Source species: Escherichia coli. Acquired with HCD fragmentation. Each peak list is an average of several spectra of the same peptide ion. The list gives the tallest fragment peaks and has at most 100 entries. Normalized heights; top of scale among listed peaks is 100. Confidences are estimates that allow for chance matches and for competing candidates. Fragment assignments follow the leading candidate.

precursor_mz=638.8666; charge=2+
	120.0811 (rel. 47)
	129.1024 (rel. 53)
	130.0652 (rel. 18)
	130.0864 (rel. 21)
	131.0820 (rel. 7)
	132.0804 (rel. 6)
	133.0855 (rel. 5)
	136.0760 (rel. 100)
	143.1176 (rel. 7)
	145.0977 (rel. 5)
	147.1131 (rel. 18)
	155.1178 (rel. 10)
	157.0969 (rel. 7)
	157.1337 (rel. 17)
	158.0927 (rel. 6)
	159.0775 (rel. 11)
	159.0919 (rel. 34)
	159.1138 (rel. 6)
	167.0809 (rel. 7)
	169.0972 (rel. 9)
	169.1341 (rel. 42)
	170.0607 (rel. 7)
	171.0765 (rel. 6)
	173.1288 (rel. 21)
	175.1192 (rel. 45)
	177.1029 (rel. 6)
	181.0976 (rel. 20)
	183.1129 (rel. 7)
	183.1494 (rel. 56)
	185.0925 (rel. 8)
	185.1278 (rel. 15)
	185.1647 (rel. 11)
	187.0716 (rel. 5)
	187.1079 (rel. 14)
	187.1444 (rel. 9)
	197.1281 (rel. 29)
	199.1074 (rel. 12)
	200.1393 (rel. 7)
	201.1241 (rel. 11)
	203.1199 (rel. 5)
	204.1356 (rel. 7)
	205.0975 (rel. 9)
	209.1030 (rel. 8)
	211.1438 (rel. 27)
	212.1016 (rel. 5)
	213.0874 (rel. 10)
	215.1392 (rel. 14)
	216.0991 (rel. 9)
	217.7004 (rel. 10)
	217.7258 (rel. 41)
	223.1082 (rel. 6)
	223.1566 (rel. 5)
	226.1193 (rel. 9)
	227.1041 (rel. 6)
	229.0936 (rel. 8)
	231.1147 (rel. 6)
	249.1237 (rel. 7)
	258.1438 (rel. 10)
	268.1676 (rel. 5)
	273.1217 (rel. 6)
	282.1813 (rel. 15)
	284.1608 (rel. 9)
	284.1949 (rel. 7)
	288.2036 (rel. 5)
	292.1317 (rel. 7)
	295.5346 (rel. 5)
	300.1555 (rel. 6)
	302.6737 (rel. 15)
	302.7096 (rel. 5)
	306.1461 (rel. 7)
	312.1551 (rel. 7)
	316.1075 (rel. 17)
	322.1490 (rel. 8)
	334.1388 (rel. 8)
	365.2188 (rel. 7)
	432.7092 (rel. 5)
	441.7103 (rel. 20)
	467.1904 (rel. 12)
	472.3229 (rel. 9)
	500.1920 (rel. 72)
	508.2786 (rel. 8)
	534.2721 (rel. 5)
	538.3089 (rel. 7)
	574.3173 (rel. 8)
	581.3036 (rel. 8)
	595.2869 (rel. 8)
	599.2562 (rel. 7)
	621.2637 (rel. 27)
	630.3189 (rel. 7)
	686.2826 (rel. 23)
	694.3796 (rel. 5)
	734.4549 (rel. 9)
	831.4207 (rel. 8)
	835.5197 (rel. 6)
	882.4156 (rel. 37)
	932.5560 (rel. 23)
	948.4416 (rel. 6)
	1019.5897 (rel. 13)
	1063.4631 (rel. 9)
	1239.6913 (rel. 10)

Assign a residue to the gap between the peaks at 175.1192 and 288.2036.
The gap amounts to 113.0844; the matching residue is leucine or isoleucine (L/I) at residue mass 113.0841.

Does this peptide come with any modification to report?
None.

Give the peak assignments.
y1 (175.1192); y2 (288.2036); y4 (472.3229); y6 (734.4549); y7 (835.5197); y8 (932.5560); y9 (1019.5897); b2 (159.0775); b3 (258.1438); y1-NH3 (158.0927); a2 (131.0820); Imm-Y (136.0760)

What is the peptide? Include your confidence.
SAVSPTYVAILR (confidence 0.99)

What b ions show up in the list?
b2 and b3.